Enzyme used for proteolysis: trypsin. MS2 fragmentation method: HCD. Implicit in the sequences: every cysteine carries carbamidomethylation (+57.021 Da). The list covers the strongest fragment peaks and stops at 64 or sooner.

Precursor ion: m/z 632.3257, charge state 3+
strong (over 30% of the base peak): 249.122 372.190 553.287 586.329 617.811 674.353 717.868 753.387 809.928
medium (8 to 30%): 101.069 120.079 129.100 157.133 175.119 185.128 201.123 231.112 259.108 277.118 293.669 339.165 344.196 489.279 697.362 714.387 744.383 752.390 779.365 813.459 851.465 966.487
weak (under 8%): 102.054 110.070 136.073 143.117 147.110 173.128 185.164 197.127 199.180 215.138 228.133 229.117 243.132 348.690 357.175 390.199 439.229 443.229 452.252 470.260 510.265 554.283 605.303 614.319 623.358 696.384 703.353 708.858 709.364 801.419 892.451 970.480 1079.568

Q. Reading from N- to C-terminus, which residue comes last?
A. Arginine, symbol R.

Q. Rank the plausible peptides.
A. EFLASLEGRLPEYNTR
Match confidence: very strong, 99%
Alternatives: none

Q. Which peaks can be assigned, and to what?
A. y1 = 175.119 | y6 = 779.365 | y7 = 892.451 | y9^2 = 553.287 | y10^2 = 617.811 | y11^2 = 674.353 | y12^2 = 717.868 | y14^2 = 809.928 | b2 = 277.118 | b3 = 390.199 | b13^2 = 753.387 | y12-H2O^2 = 708.858 | y14-NH3^2 = 801.419 | b2-H2O = 259.108 | b3-H2O = 372.190 | b4-H2O = 443.229 | b13-H2O^2 = 744.383 | a1 = 102.054 | a2 = 249.122 | int. LA-CO = 157.133 | int. SL-CO = 173.128 | int. LA = 185.128 | int. SL = 201.123 | int. LE-CO = 215.138 | int. LE = 243.132 | Imm-F = 120.079 | Imm-Y = 136.073 | y12-H2O^2+i = 709.364

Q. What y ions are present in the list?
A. y1, y6, y7, y9, y10, y11, y12 and y14.